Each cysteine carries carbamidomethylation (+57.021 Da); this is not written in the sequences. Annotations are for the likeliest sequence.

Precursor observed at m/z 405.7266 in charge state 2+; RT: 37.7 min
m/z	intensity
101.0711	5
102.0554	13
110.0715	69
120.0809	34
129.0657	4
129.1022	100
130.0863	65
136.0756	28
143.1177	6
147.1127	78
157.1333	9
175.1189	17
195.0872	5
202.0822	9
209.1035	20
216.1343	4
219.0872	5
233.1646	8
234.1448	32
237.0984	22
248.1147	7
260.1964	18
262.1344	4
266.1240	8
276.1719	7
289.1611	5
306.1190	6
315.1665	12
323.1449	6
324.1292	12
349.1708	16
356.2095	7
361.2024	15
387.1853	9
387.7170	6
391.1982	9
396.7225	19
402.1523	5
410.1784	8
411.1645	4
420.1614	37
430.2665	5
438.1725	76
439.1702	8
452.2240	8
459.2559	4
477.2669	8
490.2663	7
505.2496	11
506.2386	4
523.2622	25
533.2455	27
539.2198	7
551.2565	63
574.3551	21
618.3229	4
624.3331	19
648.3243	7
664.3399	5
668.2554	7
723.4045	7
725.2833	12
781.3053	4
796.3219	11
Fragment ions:
110.07,imm(H)
129.10,y1-H2O
130.09,y1-NH3
147.11,y1
202.08,internal-SN
209.10,a2
219.09,b2-H2O
237.10,b2
260.20,y2
306.12,b3-H2O
315.17,internal-SNI
324.13,b3
356.21,y6^2
396.72,p-H2O^2
410.18,a4
420.16,b4-H2O
438.17,b4
452.22,internal-HSNI
523.26,a5
533.25,b5-H2O
551.26,b5
574.36,y5
664.34,b6
Ranked matches:
1. (fo)-AHSNILK (high, 90%)
Modified residues: formylation on the N-terminus
Formula: C35H59N11O11
Calculated mass: 809.4396 Da
Precursor mass error: -1.1 ppm
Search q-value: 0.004
Protein match: MICOS complex subunit Mic60 (Immt, Q8CAQ8)
Measured neutral mass: 809.439 Da
Order taken from the database: none

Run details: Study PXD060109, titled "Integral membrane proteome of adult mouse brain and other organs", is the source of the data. Organism(s): Mus musculus. Label-free quantitative proteomics of integral membrane fractions from brain and other organs of adult wild-type mice, used to compare the abundance of calcium transport systems (PMCA, NCX, SERCA) across tissues. There is one run per tissue. Experimental condition: genotype: wild type; material: heart; extract: integral membrane fraction (carbonate-extracted); time: adult. Proteolysis: trypsin.